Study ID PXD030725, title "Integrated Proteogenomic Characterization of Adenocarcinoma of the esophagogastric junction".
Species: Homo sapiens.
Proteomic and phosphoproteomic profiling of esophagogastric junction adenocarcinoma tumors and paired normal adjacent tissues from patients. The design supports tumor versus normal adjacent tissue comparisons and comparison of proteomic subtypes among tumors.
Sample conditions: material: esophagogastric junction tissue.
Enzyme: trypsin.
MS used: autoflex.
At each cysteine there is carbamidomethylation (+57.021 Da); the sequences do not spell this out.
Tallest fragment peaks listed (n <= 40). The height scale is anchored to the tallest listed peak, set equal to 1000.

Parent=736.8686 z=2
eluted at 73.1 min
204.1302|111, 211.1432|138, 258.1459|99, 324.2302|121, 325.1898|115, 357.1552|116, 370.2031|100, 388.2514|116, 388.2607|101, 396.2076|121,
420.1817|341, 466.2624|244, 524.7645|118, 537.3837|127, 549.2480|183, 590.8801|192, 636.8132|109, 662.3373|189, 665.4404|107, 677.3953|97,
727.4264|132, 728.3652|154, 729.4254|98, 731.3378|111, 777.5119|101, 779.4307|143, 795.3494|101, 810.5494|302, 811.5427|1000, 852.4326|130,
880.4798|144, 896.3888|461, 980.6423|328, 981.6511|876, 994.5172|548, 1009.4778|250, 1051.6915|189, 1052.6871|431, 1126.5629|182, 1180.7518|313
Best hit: LSFMNTELAAFTK
Certainty: very likely, 85%
Calculated mass: 1471.7381 Da
Precursor mass error: -10.5 ppm
Bond coverage: 5 of 12
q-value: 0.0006
Precursor neutral mass: 1471.723 Da
Specificity: one end was not made by the enzyme
Residues whose order the peaks leave open: L1-S2, F3-M4, E7-A9, A10-K13
Assignments:
  994.5172 y9
  466.2624 y4
  728.3652 precursor-NH3^2+
  880.4798 y8
  779.4307 y7
  636.8132 y11^2+